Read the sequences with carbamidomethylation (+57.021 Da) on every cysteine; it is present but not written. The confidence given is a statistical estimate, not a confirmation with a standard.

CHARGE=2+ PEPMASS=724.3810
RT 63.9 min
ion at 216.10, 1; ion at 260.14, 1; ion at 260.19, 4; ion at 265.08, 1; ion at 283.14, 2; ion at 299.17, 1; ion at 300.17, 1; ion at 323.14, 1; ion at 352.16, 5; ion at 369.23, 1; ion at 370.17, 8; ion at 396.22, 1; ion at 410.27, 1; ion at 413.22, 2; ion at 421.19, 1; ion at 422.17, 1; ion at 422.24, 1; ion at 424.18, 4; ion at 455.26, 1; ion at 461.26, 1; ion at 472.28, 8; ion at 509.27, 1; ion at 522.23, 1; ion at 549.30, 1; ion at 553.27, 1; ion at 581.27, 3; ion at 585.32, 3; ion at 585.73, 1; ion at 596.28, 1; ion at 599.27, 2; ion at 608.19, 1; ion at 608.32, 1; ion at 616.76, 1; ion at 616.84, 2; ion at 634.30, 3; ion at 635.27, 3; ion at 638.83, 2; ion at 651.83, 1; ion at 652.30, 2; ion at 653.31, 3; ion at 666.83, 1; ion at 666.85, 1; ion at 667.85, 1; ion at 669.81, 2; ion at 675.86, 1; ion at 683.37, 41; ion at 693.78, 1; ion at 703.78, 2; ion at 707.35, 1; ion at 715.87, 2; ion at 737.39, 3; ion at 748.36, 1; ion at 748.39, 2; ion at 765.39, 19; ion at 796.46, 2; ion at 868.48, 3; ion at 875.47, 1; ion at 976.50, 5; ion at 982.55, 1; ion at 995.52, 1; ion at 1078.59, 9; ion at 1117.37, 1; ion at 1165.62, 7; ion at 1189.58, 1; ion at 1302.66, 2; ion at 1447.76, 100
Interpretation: PGQSPNAIPNPDLK (near certain)
Mods: none
Formula: C63H102N18O21
Theoretical neutral mass: 1446.7467 Da
Bonds covered: 8 of 13
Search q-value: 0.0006
Neutral mass: 1446.747 Da
Order not shown by the fragments: G2-Q3, P5-N6, P9-N10, P11-D12, L13-K14
What each peak is:
- 260.19: y2
- 283.14: b3
- 299.17: int. NAI
- 352.16: b4-H2O
- 370.17: b4
- 396.22: int. PNAI
- 422.24: int. IPNP
- 424.18: int. PNPD
- 472.28: y4
- 553.27: a6
- 581.27: b6
- 634.30: b7-H2O
- 635.27: b7-NH3
- 638.83: y12-NH3^2
- 652.30: b7
- 666.85: y13-H2O^2
- 675.86: y13^2
- 683.37: y6
- 715.87: parent-NH3^2
- 737.39: a8
- 748.36: b8-NH3
- 765.39: b8
- 796.46: y7
- 976.50: b10
- 1078.59: y10
- 1165.62: y11
- 1447.76: parent

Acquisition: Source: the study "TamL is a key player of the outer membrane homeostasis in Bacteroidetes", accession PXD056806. Taxon: Flavobacterium johnsoniae. The sample: medium: CYE medium. Digested with trypsin. The experiment used timsTOF Pro as its mass spectrometer.